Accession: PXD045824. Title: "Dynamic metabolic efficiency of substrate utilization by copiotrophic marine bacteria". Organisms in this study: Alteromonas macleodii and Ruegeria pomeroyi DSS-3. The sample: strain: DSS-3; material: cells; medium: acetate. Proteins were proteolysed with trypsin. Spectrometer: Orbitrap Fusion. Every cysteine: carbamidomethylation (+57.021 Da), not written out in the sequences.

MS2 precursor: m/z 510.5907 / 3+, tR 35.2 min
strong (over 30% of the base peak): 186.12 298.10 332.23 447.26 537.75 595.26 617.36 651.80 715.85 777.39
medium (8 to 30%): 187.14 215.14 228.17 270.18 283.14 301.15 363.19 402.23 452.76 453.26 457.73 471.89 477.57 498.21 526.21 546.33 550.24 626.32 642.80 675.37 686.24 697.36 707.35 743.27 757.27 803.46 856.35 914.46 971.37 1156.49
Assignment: VKLDCHCAVDGKK (99%)
Modifications: only the fixed ones; Molecular formula: C63H108N20O20S2; Mass error: +0.8 ppm; Bond coverage: 10 of 12; Protein: MaoC domain protein (SPO3152, Q5LNQ1); Position in protein: 136-148; Species: Ruegeria pomeroyi; Precursor neutral mass: 1528.750 Da; Order taken from the database: G11-K13
Identified fragments:
int(GK)	186.12
b2	228.17
int(CH)	298.10
int(DGK)	301.15
y3	332.23
y4	447.26
y8(2+)	457.73
y12(3+)	477.57
int(LDCH)	526.21
y9(2+)	537.75
y5	546.33
y10(2+)	595.26
y6	617.36
y11-H2O(2+)	642.80
y11(2+)	651.80
y12(2+)	715.85
y7	777.39
y8	914.46